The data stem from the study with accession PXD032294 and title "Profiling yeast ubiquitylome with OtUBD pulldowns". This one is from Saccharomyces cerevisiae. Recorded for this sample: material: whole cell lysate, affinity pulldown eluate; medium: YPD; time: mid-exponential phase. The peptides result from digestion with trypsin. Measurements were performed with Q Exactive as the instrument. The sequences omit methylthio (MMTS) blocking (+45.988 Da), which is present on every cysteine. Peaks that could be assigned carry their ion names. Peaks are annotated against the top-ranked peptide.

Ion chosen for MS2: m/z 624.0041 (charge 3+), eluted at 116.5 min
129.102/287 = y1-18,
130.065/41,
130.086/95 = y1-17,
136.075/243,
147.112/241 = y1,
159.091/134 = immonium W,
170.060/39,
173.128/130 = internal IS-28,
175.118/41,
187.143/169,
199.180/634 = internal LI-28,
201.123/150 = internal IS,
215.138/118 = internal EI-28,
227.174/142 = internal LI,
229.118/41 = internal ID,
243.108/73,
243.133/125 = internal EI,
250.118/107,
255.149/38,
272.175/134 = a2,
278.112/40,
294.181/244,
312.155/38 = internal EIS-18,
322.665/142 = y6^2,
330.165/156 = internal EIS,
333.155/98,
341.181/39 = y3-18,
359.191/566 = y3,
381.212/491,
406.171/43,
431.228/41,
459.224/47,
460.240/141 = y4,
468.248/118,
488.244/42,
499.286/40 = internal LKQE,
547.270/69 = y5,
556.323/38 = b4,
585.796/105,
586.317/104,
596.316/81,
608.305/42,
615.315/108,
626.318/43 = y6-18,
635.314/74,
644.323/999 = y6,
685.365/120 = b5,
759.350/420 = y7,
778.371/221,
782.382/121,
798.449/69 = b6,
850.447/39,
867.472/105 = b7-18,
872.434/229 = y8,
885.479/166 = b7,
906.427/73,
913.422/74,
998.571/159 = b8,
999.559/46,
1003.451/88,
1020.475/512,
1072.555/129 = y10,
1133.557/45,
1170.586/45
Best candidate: WLKQEISLIDPSTPDK
ID confidence: 99%
Close rivals: none
Elemental formula: C85H136N20O27
Calculated monoisotopic mass: 1868.9884 Da
Mass error: +1.1 ppm
Cleavages seen: 11 of 15
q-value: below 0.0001
Source protein: Translation initiation factor eIF2B subunit delta (GCD2, P12754)
Location: 346-361
Taxon: Saccharomyces cerevisiae